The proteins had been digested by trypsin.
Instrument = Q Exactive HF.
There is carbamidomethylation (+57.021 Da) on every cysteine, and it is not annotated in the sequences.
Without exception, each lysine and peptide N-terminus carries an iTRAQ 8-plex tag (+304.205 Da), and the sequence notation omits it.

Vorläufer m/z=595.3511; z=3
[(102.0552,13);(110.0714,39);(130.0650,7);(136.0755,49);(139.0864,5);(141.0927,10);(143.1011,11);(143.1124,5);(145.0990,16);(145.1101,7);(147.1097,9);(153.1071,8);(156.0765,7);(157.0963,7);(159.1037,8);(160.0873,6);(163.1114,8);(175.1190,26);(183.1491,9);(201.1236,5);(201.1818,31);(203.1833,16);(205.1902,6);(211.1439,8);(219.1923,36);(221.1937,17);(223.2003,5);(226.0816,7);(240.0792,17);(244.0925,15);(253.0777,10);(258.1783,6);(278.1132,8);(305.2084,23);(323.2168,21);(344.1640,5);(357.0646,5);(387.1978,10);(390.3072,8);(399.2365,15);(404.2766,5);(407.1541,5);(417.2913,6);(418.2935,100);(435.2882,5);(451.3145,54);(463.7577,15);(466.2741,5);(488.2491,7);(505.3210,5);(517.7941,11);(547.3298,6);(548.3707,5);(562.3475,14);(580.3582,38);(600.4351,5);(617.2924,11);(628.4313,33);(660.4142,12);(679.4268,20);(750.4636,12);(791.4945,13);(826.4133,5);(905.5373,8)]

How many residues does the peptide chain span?
The peptide has 10 residues.

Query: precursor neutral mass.
1783.031 Da. Working: subtract the proton mass 1.00728 from the m/z, then multiply by 3.

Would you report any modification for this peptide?
No modifications to list.

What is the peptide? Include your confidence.
#1 LPLYNEAVEK (0.99)

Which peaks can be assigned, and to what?
451.3145  y1
580.3582  y2
679.4268  y3
750.4636  y4
418.2935  b1
628.4313  b3
791.4945  b4
905.5373  b5
562.3475  y2-H2O
600.4351  a3
407.1541  internal-YNE
488.2491  internal-PLYN
617.2924  internal-PLYNE
102.0552  imm E
136.0755  imm Y

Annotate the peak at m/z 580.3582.
m/z 580.3582: y2, the last 2 residues (EK), charge 1+.